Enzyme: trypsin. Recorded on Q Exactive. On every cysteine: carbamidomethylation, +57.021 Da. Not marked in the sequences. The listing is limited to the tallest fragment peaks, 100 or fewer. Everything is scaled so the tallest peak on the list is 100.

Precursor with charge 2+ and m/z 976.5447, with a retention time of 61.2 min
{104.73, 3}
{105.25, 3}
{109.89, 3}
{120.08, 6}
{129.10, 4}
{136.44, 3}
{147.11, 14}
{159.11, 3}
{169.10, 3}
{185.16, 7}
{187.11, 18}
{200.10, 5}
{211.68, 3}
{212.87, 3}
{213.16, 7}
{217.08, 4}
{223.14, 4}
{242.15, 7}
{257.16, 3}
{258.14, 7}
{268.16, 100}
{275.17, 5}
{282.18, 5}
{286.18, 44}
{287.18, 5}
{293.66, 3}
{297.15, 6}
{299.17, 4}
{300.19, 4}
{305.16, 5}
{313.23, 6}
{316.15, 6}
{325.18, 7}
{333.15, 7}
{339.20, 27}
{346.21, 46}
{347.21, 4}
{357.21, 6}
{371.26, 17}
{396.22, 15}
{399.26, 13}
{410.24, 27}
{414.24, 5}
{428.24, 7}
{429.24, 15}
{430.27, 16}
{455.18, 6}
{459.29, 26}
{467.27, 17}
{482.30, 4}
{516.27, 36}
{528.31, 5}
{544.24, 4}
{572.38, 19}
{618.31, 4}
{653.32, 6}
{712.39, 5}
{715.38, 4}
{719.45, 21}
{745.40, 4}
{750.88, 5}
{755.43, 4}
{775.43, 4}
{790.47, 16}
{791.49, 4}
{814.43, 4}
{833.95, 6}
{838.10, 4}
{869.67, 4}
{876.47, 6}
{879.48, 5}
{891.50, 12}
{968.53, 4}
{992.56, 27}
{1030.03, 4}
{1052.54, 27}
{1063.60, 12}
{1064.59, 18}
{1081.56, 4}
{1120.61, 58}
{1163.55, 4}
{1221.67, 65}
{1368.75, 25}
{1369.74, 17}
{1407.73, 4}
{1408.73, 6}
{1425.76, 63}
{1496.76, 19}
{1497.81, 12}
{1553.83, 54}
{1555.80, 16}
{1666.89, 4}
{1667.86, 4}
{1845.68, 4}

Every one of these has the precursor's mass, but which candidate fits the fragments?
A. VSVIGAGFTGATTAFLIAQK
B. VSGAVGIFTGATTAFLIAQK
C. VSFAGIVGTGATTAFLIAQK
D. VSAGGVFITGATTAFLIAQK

A
Matches among the b and y ions: 19 for A, 14 for B, 12 for C and 14 for D.

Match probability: 0.99
Ions assigned: 268.16 = b3-H2O | 1221.67 = y12 | 1425.76 = y14 | 1120.61 = y11 | 1553.83 = y16 | 346.21 = y3 | 286.18 = b3 | 992.56 = y9 | 459.29 = y4 | 1368.75 = y13 | 719.45 = y6 | 572.38 = y5 | 187.11 = b2 | 371.26 = a4 | 790.47 = y7 | 147.11 = y1 | 399.26 = b4 | 1063.60 = y10 | 213.16 = internal-VI | 333.15 = internal-GAGF | 185.16 = internal-VI-CO | 258.14 = y2-NH3 | 242.15 = internal-IGA | 833.95 = y17(2+) | 357.21 = internal-SVIG | 120.08 = imm F | 1408.73 = y14-NH3 | 275.17 = y2 | 282.18 = internal-SVI-H2O | 200.10 = internal-AQ | 300.19 = internal-SVI | 1666.89 = y17 | 129.10 = y1-H2O | 299.17 = internal-IGAG | 257.16 = y2-H2O | 169.10 = b2-H2O | 159.11 = a2